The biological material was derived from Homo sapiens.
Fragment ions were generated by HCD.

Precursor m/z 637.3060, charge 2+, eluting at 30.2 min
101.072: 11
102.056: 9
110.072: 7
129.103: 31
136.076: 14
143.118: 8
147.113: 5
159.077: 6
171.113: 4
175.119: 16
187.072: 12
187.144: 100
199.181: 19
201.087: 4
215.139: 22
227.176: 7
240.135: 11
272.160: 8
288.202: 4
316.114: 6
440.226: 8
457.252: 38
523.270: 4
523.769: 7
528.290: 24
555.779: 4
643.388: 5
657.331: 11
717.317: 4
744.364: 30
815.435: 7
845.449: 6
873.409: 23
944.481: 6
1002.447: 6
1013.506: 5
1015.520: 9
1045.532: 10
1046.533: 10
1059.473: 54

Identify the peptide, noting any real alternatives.
TLGEESEAPGQR, confident

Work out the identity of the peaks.
a2 187.144; y10 1059.473; y4 457.252; y7 744.364; y5 528.290; y8 873.409; b2 215.139; y1 175.119; GE internal 187.072; y6 657.331; imm(Q) 101.072; imm(E) 102.056; b3 272.160; LG-CO internal 143.118; y4-NH3 440.226; y9 1002.447; GE-CO internal 159.077; GEE internal 316.114; EA internal 201.087; LG internal 171.113

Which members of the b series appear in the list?
b2 and b3.